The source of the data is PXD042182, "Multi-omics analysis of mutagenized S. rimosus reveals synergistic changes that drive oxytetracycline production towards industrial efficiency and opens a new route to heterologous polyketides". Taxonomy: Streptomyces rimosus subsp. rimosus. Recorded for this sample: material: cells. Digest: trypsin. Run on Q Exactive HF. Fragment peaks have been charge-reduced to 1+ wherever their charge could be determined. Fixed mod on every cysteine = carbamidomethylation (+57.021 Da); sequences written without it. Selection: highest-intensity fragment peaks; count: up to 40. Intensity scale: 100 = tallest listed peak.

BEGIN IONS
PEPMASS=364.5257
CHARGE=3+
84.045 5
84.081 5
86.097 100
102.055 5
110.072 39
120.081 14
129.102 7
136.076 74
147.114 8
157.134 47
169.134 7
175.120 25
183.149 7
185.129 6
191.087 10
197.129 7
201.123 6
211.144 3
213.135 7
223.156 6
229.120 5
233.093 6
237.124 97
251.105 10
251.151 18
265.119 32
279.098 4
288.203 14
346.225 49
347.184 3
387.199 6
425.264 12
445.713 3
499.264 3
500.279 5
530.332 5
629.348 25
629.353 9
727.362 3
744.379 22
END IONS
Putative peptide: AIYDGFHLR (very strong)
Chemical formula: C51H74N14O13 | Calculated monoisotopic mass: 1090.5560 Da | Error: -0.6 ppm | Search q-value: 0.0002 | Organism: Streptomyces rimosus
Peak labels:
* 175.12 = y1 +R
* 288.20 = y2 +L
* 425.26 = y3 +H
* 213.14 = y3^2
* 629.35 = y5 +GF
* 744.38 = y6 +D
* 185.13 = b2 +AI
* 445.71 = y7-NH3^2
* 157.13 = a2
* 223.16 = HL-CO internal
* 251.11 = YD-CO internal
* 251.15 = HL internal
* 279.10 = YD internal
* 86.10 = imm L/I
* 110.07 = imm H
* 120.08 = imm F
* 136.08 = imm Y